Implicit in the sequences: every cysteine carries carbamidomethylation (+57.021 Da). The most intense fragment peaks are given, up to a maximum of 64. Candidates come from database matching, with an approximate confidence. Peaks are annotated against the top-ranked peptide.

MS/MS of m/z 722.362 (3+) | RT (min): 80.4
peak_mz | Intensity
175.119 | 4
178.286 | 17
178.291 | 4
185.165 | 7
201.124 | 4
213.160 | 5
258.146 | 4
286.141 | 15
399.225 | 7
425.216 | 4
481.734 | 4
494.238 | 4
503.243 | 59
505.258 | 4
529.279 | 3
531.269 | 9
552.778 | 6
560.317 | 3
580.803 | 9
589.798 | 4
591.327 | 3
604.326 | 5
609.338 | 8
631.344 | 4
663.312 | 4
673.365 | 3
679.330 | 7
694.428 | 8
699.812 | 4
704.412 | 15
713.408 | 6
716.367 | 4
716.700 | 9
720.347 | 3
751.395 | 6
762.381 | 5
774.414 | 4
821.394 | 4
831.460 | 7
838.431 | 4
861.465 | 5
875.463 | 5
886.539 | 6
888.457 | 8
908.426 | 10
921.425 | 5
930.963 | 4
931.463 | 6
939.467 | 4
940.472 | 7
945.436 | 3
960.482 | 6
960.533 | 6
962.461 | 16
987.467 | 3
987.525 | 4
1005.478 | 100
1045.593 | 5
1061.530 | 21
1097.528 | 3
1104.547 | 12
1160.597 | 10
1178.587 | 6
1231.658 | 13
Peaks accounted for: y1+ at 175.119, internal-IS at 201.124, a3+ at 258.146, b3+ at 286.141, b4+ at 399.225, y9-H2O++ at 494.238, y9++ at 503.243, y10++ at 552.778, y6+ at 720.347, y7+ at 821.394, y8+ at 908.426, y17-H2O++ at 931.463, y17++ at 940.472, b9-NH3+ at 945.436, b9+ at 962.461, y9-H2O+ at 987.467, y9+ at 1005.478, b10+ at 1061.530, y10+ at 1104.547, b11+ at 1160.597
Ranked matches:
- DGIISNYQAVVPSTW(+3.99)NSGPR, probability 0.35
- another sequence or form, probability 0.65
Neutral mass: 2164.064 Da

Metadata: The origin of the sample is Escherichia coli. Protein digestion was performed with trypsin. Recorded with HCD fragmentation (instrument: Orbitrap Fusion Lumos).